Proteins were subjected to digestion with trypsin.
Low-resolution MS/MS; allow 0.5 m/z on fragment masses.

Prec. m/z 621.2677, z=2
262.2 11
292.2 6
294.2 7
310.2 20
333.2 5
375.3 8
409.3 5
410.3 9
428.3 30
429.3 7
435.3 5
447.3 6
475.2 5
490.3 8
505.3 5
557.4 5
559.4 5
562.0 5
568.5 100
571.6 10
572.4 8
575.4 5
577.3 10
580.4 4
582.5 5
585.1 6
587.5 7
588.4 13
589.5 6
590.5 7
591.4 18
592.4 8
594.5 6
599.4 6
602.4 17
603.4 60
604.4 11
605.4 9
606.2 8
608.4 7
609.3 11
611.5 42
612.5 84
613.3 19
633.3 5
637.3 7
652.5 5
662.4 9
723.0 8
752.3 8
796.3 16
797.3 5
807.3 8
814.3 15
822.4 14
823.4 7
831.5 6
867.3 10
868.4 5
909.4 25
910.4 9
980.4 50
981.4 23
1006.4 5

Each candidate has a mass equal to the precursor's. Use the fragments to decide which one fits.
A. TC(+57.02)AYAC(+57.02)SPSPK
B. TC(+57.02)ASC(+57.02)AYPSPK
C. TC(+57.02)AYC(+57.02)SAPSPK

(B)

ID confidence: 0.99
Labelled peaks:
mz,ion
262.2,b2
333.2,b3
410.3,y4-H2O
428.3,y4
429.3,y4 13C
591.4,y5
592.4,y5 13C
612.5,precursor-H2O 2+
633.3,b6-H2O
662.4,y6
796.3,b7-H2O
797.3,b7-H2O 13C
814.3,b7
822.4,y7
823.4,y7 13C
909.4,y8
910.4,y8 13C
980.4,y9
981.4,y9 13C